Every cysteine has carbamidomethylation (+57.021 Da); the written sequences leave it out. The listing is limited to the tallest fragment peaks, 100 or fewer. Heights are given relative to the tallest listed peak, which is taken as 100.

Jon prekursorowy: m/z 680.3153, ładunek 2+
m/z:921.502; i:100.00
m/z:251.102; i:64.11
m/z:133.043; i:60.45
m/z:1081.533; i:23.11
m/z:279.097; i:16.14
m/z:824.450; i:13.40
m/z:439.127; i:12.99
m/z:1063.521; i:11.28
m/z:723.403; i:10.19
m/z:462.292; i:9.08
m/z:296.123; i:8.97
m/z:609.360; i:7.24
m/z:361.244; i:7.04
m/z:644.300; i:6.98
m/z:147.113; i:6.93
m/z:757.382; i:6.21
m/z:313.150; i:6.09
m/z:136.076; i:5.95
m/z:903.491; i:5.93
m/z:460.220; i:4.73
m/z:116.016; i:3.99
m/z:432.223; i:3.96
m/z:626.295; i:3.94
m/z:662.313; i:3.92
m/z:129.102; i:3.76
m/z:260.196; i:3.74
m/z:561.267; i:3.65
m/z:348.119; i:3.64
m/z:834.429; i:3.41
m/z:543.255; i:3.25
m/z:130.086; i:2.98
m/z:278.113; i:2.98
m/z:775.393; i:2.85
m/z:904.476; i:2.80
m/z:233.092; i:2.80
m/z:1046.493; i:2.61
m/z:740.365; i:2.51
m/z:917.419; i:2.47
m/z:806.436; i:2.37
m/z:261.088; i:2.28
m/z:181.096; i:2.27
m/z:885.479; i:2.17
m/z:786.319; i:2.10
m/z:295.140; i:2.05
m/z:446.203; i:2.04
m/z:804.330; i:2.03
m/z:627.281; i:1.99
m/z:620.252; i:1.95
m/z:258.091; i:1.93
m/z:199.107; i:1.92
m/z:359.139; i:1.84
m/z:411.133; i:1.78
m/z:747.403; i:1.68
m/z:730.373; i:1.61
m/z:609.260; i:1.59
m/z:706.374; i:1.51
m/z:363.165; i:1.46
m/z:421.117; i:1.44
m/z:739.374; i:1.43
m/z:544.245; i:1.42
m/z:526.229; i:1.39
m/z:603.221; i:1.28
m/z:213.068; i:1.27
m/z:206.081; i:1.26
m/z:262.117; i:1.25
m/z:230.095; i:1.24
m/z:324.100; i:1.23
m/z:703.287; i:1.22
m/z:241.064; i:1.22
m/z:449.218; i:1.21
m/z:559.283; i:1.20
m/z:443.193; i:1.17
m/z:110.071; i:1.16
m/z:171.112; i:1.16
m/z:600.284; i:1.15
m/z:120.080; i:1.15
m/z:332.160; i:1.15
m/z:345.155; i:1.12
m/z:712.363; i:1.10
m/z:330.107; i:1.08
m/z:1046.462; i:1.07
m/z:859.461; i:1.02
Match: DYCPTNFTTLK
ID confidence: 99%
Modifications: only the fixed ones; Theoretical neutral mass: 1358.6177 Da; Mass error: -1.2 ppm; Intensity explained: 81%; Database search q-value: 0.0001; Order not fixed by the main ion series: D1-Y2
Matched peaks:
120.08 imm F
129.10 y1-H2O
130.09 y1-NH3
133.04 imm C(cam)
136.08 imm Y
147.11 y1
171.11 internal PT-CO
181.10 internal PT-H2O
199.11 internal PT
230.10 internal CP-CO
251.10 a2
258.09 internal CP
260.20 y2
261.09 b2-H2O
262.12 internal NF
279.10 b2
295.14 internal PTN-H2O
313.15 internal PTN
324.10 internal YC
345.16 internal TNF-H2O
359.14 internal CPT
361.24 y3
363.17 internal TNF
411.13 a3
421.12 b3-H2O
439.13 b3
460.22 internal PTNF
462.29 y4
561.27 internal PTNFT
609.36 y5
662.31 internal PTNFTT
706.37 y6-NH3
723.40 y6
806.44 y7-H2O
824.45 y7
903.49 y8-H2O
904.48 y8-NH3
921.50 y8
1063.52 y9-H2O
1081.53 y9

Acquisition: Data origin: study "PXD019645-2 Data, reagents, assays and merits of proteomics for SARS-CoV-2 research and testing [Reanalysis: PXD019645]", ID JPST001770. Peptides were produced with trypsin as the protease. Mass spectrometer used: Orbitrap Fusion Lumos.